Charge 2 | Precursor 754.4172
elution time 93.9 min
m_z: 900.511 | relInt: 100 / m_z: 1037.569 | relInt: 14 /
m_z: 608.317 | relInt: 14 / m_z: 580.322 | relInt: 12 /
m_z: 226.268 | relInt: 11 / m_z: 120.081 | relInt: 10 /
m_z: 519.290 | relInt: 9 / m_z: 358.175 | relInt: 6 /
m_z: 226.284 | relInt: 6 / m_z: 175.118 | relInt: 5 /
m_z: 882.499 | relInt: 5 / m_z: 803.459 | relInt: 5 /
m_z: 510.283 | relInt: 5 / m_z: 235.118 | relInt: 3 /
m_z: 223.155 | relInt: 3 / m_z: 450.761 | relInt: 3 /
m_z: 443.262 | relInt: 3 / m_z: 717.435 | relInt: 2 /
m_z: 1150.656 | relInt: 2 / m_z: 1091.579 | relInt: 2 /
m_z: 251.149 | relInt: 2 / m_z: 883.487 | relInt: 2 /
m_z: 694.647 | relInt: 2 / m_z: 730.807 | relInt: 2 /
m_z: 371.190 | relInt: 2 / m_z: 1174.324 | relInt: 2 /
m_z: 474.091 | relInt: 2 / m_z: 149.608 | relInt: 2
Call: [Gln->pyro-Glu]-QVFLHPSSVLLER (99%)
Elemental formula: C70H110N18O19
Theoretical neutral mass: 1506.8195 Da
Bond coverage: 6 of 12
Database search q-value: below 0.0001
Protein match: RNA helicase (CHLRE_07g329150v5, A0A2K3DJQ8)
Location: 707-719
Protein's organism: Chlamydomonas reinhardtii
Precursor neutral mass: 1506.820 Da
Stretches of unproven order: Q1-F3, S7-L10, L11-E12
Peaks accounted for:
120.081 imm. F
175.118 y1
223.155 LH-CO internal
235.118 HP internal
251.149 LH internal
358.175 b3
371.190 PSSV internal
450.761 y8 2+
510.283 y9-H2O 2+
519.290 y9 2+
580.322 a5
608.317 b5
803.459 y7
882.499 y8-H2O
883.487 y8-NH3
900.511 y8
1037.569 y9
1091.579 b10
1150.656 y10

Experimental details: The study covers Synechocystis sp. PCC 6803 and Chlamydomonas reinhardtii. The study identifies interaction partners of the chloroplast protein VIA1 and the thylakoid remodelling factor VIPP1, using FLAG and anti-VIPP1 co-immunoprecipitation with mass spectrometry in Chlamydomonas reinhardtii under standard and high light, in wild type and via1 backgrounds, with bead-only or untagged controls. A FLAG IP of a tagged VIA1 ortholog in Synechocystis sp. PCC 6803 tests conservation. Experimental condition: extract: co-immunoprecipitation eluate, in-gel trypsin digest. Protease used: trypsin. Peptide fragmentation: HCD.